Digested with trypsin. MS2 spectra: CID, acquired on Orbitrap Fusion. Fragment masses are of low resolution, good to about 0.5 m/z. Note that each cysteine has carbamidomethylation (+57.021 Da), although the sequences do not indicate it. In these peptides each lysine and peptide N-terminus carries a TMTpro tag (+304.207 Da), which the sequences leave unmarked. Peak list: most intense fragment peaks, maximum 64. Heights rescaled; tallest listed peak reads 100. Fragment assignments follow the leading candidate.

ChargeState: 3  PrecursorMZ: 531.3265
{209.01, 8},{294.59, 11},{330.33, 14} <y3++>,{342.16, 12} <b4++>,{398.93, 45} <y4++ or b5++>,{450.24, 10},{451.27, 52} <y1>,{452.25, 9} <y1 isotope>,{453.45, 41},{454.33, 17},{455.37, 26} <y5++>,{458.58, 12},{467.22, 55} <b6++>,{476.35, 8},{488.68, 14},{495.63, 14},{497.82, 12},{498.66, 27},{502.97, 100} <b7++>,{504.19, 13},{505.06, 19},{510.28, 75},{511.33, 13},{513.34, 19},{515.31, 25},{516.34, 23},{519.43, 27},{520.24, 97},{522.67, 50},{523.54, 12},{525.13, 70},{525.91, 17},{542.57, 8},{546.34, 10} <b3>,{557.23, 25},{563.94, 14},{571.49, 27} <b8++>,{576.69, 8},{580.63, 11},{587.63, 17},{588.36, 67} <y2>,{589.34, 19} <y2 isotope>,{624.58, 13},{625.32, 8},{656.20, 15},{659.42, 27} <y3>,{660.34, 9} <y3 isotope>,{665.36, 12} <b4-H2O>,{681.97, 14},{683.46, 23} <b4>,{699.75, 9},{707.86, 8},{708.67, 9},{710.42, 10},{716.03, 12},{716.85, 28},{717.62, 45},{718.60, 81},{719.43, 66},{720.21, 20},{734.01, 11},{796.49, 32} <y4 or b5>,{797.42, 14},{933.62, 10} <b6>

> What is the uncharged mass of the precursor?
Subtract 1.00728 from the m/z and multiply the result by 3: 1590.958 Da.

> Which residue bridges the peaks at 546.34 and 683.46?
Delta = 137.12; match: histidine (H) (residue mass 137.06).

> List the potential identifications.
GLAHLHAHK
Certainty: almost certain, 99%
Other possibilities: none

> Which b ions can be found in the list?
b3, b4, b6, b7 and b8.

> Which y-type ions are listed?
y1, y2, y3 and y5.

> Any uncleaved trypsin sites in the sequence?
Missed sites: 0.

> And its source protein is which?
Misshapen-like kinase 1 (MINK1, Q8N4C8), residues 140 to 148.